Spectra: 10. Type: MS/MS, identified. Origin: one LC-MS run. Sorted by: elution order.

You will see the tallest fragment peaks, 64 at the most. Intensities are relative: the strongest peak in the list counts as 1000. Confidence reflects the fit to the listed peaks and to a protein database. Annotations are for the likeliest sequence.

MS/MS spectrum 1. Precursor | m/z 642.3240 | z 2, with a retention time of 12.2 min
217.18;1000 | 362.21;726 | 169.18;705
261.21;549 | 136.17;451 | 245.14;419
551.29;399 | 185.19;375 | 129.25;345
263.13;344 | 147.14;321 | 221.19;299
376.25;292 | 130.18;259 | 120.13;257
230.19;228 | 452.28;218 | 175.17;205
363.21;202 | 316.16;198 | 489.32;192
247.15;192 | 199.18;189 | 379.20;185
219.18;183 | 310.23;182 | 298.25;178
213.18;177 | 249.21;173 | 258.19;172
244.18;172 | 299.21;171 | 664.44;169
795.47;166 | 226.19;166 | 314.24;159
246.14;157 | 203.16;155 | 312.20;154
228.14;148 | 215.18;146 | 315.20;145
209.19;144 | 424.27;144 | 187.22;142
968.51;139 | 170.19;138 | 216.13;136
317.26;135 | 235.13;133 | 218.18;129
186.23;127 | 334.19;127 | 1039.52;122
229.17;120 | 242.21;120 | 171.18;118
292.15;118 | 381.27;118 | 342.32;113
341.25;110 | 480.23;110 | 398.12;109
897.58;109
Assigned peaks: 147.14 (y1+), 261.21 (y2+), 376.25 (y3+), 489.32 (y4+), 897.58 (y8+), 968.51 (y9+), 1039.52 (y10+), 245.14 (b2+), 316.16 (b3+), 795.47 (b8+), 244.18 (y2-NH3+), 298.25 (b3-H2O+), 217.18 (a2+)
Candidates, best first:
  IMAAGDHVIN[Deamidated]NK [good, 90%]
  IMAAGDHVINN[Deamidated]K [speculative, 10%]
Chemical formula: C54H90N16O18S | Bond coverage: 7 of 11

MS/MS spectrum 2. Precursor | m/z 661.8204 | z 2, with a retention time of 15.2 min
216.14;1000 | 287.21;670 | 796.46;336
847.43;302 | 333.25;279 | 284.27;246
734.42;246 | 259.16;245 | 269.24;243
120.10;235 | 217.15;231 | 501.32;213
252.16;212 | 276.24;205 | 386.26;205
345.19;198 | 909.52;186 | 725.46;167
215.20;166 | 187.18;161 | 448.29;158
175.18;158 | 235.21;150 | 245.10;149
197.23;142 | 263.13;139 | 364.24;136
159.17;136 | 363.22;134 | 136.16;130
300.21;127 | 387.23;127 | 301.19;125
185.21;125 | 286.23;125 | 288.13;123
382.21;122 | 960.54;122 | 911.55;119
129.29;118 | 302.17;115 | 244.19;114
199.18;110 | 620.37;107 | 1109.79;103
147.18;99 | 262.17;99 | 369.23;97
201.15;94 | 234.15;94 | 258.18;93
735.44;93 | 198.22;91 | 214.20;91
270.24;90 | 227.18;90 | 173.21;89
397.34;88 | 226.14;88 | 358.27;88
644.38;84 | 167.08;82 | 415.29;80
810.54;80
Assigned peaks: 175.18 (y1+), 276.24 (y2+), 333.25 (y3+), 448.29 (y4+), 620.37 (y6+), 734.42 (y7+), 847.43 (y8+), 960.54 (y9+), 235.21 (b2+), 363.22 (b3+), 258.18 (y2-H2O+), 259.16 (y2-NH3+), 345.19 (b3-H2O+), 735.44 (y7+ isotope)
Candidates, best first:
  FSQIINGDDGTR [firm, 99%]
Chemical formula: C55H87N17O21 | Bond coverage: 9 of 11

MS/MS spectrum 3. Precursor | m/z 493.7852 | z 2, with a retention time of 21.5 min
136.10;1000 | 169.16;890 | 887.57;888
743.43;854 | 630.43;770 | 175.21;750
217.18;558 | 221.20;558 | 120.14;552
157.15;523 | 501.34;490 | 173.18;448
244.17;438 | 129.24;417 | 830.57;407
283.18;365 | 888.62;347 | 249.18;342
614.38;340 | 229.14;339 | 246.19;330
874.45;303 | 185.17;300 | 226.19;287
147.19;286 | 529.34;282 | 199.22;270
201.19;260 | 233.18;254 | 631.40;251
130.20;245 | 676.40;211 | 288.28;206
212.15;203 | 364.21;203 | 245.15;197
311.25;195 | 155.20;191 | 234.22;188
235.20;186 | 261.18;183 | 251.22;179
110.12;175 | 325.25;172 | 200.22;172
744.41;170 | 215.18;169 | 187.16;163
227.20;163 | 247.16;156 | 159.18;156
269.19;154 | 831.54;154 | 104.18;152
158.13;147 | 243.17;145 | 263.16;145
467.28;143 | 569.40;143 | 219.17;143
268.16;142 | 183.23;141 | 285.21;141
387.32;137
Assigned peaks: 175.21 (y1+), 288.28 (y2+), 387.32 (y3+), 501.34 (y4+), 251.22 (y4++), 630.43 (y5+), 743.43 (y6+), 830.57 (y7+), 887.57 (y8+), 157.15 (b2+), 244.17 (b3+), 226.19 (b3-H2O+), 129.24 (a2+), 631.40 (y5+ isotope), 744.41 (y6+ isotope), 831.54 (y7+ isotope), 888.62 (y8+ isotope)
Candidates, best first:
  VGSLENVIR [firm, 99%]
Chemical formula: C42H75N13O14 | Bond coverage: 8 of 8

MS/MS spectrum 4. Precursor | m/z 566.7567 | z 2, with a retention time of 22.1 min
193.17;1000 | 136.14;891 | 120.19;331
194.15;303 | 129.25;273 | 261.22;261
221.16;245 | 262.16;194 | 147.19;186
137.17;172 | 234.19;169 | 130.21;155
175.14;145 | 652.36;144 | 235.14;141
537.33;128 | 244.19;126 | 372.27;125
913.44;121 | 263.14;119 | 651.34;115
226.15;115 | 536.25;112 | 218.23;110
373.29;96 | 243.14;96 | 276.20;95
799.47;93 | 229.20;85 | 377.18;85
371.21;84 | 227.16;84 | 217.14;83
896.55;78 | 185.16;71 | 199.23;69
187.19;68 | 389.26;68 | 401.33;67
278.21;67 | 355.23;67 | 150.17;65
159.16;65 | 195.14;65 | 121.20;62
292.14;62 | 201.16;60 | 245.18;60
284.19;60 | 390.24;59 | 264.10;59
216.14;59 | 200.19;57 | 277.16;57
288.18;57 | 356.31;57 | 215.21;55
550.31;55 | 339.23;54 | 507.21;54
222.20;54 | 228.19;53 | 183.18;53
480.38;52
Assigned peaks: 147.19 (y1+), 261.22 (y2+), 389.26 (y3+), 536.25 (y4+), 651.34 (y5+), 221.16 (b2+), 129.25 (y1-H2O+), 243.14 (y2-H2O+), 244.19 (y2-NH3+), 371.21 (y3-H2O+), 372.27 (y3-NH3+), 193.17 (a2+), 120.19 (Imm-F), 136.14 (Imm-Y)
Candidates, best first:
  GYNFDFQNK [firm, 99%]
Chemical formula: C52H69N13O16 | Bond coverage: 6 of 8

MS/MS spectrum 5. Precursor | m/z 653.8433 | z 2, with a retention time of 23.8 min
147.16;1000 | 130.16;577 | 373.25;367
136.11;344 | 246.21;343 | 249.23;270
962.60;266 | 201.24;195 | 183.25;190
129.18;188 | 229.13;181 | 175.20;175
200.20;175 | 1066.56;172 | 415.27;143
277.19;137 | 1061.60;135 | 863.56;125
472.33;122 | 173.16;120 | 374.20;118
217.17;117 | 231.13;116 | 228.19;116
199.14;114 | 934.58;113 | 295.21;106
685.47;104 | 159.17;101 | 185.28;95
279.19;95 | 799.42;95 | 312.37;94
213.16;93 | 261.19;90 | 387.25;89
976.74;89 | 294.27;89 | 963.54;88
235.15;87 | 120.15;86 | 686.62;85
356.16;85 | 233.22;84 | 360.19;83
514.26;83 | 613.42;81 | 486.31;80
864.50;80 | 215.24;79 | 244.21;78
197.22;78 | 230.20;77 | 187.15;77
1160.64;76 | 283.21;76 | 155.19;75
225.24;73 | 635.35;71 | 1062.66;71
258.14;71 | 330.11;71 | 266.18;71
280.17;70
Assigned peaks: 147.16 (y1+), 246.21 (y2+), 277.19 (b2+), 685.47 (b6+), 799.42 (b8+), 962.60 (b9+), 1061.60 (b10+), 1160.64 (b11+), 129.18 (y1-H2O+), 130.16 (y1-NH3+), 228.19 (y2-H2O+), 360.19 (b3-H2O+), 249.23 (a2+), 934.58 (a9+), 136.11 (Imm-Y), 963.54 (b9+ isotope), 1062.66 (b10+ isotope)
Candidates, best first:
  IYTGIHGGYVVQ [firm, 99%]
Chemical formula: C61H91N15O17 | Bond coverage: 6 of 11

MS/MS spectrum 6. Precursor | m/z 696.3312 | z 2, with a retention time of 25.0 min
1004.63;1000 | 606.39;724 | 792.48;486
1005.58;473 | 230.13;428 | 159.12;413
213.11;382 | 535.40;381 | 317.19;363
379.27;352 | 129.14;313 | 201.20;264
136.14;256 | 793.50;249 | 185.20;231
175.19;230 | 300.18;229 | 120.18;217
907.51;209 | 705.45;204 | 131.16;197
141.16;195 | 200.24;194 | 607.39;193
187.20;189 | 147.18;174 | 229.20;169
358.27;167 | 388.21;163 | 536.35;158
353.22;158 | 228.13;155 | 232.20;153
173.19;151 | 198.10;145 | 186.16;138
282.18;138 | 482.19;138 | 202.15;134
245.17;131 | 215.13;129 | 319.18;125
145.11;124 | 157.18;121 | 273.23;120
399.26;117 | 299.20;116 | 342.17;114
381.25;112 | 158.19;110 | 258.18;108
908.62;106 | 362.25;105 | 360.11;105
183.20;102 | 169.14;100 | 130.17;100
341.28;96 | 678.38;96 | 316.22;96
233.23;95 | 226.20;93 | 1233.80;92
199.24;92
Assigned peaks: 175.19 (y1+), 232.20 (y2+), 379.27 (y3+), 535.40 (y5+), 606.39 (y6+), 705.45 (y7+), 353.22 (y7++), 792.48 (y8+), 907.51 (y9+), 1004.63 (y10+), 159.12 (b2+), 273.23 (b4+), 388.21 (b5+), 157.18 (y1-H2O+), 215.13 (y2-NH3+), 362.25 (y3-NH3+), 141.16 (b2-H2O+), 198.10 (b3-H2O+), 131.16 (a2+), 245.17 (a4+), 360.11 (a5+), 120.18 (Imm-F), 536.35 (y5+ isotope), 607.39 (y6+ isotope), 793.50 (y8+ isotope), 908.62 (y9+ isotope), 1005.58 (y10+ isotope)
Candidates, best first:
  ASGGDPDSVAGVFGR [firm, 99%]
Chemical formula: C58H90N18O22 | Bond coverage: 11 of 14

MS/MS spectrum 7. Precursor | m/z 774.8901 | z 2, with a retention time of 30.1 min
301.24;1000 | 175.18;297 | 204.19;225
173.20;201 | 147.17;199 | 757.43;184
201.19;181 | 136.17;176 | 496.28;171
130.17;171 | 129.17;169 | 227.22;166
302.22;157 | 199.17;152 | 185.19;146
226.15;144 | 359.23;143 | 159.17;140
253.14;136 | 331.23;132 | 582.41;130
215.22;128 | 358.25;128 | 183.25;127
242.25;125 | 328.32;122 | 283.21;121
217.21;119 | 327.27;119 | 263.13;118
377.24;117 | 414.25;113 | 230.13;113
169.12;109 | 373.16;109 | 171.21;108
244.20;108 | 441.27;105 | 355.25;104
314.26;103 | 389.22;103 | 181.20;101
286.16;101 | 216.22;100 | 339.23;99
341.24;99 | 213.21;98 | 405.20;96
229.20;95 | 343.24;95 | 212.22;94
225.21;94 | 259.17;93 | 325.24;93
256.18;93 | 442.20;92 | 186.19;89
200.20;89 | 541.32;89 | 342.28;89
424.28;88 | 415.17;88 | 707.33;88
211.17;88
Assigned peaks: 147.17 (y1+), 204.19 (y2+), 301.24 (y3+), 414.25 (y4+), 582.41 (y6+), 201.19 (b2+), 129.17 (y1-H2O+), 130.17 (y1-NH3+), 283.21 (y3-H2O+), 183.25 (b2-H2O+), 173.20 (a2+)
Candidates, best first:
  VTNDFMTGTPAIPGK [firm, 99%]
Chemical formula: C68H109N17O22S | Bond coverage: 6 of 14

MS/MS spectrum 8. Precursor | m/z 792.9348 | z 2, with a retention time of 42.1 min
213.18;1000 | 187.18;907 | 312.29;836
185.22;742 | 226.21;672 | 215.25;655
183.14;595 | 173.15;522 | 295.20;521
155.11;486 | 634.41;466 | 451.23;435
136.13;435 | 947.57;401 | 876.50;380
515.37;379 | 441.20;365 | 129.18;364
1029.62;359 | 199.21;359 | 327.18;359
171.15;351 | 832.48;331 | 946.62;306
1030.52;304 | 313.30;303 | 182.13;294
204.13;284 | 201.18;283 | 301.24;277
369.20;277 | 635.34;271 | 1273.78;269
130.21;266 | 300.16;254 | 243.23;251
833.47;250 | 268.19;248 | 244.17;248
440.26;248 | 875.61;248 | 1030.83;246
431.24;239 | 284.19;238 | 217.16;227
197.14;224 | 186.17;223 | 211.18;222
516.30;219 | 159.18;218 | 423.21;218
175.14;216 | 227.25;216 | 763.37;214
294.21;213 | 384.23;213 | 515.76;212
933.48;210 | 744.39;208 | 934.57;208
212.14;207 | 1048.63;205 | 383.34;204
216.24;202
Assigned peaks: 182.13 (y1+), 295.20 (y2+), 243.23 (b2+), 451.23 (b4+), 875.61 (b8+), 946.62 (b9+), 744.39 (b7-H2O+), 1029.62 (b10-H2O+), 215.25 (a2+), 423.21 (a4+), 136.13 (Imm-Y)
Candidates, best first:
  LEAHPLTIATAATLY [good, 90%]
Chemical formula: C73H117N17O22 | Bond coverage: 6 of 14

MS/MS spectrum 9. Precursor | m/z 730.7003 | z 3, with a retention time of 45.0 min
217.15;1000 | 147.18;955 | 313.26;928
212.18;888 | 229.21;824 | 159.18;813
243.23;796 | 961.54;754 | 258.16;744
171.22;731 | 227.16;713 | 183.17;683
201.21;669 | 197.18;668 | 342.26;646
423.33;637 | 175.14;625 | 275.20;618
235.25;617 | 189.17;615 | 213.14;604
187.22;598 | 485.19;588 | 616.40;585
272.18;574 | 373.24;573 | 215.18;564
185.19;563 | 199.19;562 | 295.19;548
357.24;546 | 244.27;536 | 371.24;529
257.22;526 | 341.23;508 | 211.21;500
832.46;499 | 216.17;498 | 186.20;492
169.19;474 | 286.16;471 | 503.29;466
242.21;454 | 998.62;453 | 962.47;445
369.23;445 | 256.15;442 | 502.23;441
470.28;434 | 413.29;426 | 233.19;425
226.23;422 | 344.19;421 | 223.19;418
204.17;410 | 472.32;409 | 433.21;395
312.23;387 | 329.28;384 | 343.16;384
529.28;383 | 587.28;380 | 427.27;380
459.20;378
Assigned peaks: 147.18 (y1+), 275.20 (y2+), 503.29 (y4+), 616.40 (y5+), 832.46 (y7+), 961.54 (y8+), 217.15 (b2+), 433.21 (b4+), 257.22 (y2-H2O+), 189.17 (a2+), 962.47 (y8+ isotope)
Candidates, best first:
  SETDSIGIPNTIESELEVQK via the M+1 peak [firm, 99%]
Chemical formula: C92H153N23O38 | Bond coverage: 8 of 19

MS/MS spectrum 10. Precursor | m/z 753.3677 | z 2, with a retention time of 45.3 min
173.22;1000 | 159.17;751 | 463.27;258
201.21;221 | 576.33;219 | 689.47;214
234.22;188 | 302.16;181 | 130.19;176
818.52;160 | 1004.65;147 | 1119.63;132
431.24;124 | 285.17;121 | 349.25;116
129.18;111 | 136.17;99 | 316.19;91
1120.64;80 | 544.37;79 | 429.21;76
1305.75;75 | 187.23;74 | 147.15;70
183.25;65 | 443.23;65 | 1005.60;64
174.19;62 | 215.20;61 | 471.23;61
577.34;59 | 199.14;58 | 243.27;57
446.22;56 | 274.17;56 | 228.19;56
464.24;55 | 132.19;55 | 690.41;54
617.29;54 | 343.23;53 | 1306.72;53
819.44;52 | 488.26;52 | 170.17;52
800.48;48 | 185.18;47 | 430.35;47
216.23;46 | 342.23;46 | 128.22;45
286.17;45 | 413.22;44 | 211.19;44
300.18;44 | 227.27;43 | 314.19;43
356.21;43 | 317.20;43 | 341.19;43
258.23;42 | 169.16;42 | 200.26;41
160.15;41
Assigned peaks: 147.15 (y1+), 234.22 (y2+), 349.25 (y3+), 463.27 (y4+), 576.33 (y5+), 689.47 (y6+), 818.52 (y7+), 1004.65 (y8+), 1119.63 (y9+), 1305.75 (y10+), 201.21 (b2+), 129.18 (y1-H2O+), 130.19 (y1-NH3+), 446.22 (y4-NH3+), 800.48 (y7-H2O+), 183.25 (b2-H2O+), 173.22 (a2+), 159.17 (Imm-W), 464.24 (y4+ isotope), 577.34 (y5+ isotope), 690.41 (y6+ isotope), 819.44 (y7+ isotope), 1005.60 (y8+ isotope), 1120.64 (y9+ isotope), 1306.72 (y10+ isotope)
Candidates, best first:
  TVWDWELLNDSK [firm, 99%]
Chemical formula: C69H100N16O22 | Bond coverage: 10 of 11

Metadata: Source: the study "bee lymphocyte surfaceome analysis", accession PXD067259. Organism of origin: Apis mellifera. The study maps the cell surface proteome (surfaceome) of honey bee hemocytes to catalogue proteins that mediate immune cell interactions. Hemocytes were shaved with trypsin to release surface peptides, which were analysed by shotgun proteomics alongside transcriptomics. Conditions of this sample: material: hemocytes; extract: cell-surface tryptic shaving peptides. Protein cleavage by trypsin. The mass spectrometer used was Orbitrap Exploris 240, with HCD as the fragmentation method. The fragment scans are low resolution (about ±0.5 m/z).